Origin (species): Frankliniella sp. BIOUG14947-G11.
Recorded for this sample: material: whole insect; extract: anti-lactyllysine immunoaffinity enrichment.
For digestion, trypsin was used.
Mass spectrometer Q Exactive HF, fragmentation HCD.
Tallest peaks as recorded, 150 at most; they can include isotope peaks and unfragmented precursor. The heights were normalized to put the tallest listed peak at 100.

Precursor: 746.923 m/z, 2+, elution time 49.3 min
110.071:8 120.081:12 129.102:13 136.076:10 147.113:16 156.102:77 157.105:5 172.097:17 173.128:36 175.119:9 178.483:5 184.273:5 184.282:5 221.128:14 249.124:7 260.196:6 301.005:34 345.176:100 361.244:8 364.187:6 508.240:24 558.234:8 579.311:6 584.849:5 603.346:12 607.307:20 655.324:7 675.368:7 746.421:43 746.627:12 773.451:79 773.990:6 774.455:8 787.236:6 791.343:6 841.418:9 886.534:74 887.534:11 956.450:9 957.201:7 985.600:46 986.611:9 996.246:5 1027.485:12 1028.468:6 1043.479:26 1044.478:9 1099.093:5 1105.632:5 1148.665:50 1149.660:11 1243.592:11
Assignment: SGK[Lactyl]YVLGLNQTLK (0.90)
Modified residues: lactylation on K3; Calculated monoisotopic mass: 1491.8297 Da; Intensity explained: 54%; Backbone bonds with an ion: 8 of 12; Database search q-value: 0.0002; Neutral mass: 1491.831 Da; Order not shown by the fragments: S1-K3, G7-L8, N9-Q10
Fragment ions: 147.113 -> y1; 260.196 -> y2; 361.244 -> y3; 603.346 -> y5; 773.451 -> y7; 886.534 -> y8; 985.600 -> y9; 1148.665 -> y10; 345.176 -> b3; 508.240 -> b4; 607.307 -> b5; 129.102 -> y1-H2O; 579.311 -> a5; 364.187 -> internal K[Lactyl]Y; 136.076 -> Imm-Y; 774.455 -> y7 M+1; 887.534 -> y8 M+1; 986.611 -> y9 M+1; 1149.660 -> y10 M+1